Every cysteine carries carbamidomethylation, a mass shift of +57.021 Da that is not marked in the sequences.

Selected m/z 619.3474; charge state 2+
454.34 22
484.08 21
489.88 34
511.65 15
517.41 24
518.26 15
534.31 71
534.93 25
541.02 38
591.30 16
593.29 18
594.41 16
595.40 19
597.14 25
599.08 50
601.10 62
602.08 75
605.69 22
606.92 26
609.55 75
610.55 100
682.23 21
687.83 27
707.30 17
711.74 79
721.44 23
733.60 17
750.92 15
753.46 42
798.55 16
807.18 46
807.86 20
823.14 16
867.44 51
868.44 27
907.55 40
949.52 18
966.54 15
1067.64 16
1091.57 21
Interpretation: GITVNHVVEAAK (almost certain, 99%)
PTMs: none
Formula: C54H92N16O17
Monoisotopic mass: 1236.6826 Da
Error: -1.9 ppm
Protein: transketolase (CHLRE_02g080200v5, A8IAN1)
Location: 702-713
Protein's organism: Chlamydomonas reinhardtii
Termini: one end was not made by the enzyme
Order not fixed by the main ion series: G1-I2, H6-V7, V8-E9
Matched peaks: 517.41 (y5); 753.46 (y7 +HV); 867.44 (y8 +N); 966.54 (y9 +V); 484.08 (y9^2); 1067.64 (y10 +T); 534.31 (y10^2); 721.44 (b7); 949.52 (b9 +VE); 1091.57 (b11 +AA); 610.55 (precursor-H2O^2); 868.44 (y8 iso1)

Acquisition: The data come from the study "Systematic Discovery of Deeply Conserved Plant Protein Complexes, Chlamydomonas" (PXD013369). Taxonomy: Chlamydomonas reinhardtii. Recorded for this sample: run type: fraction series; material: whole cells; fraction: 50. Protein cleavage by trypsin. Method used for fragmentation: CID. The fragment scans are low resolution (about ±0.5 m/z).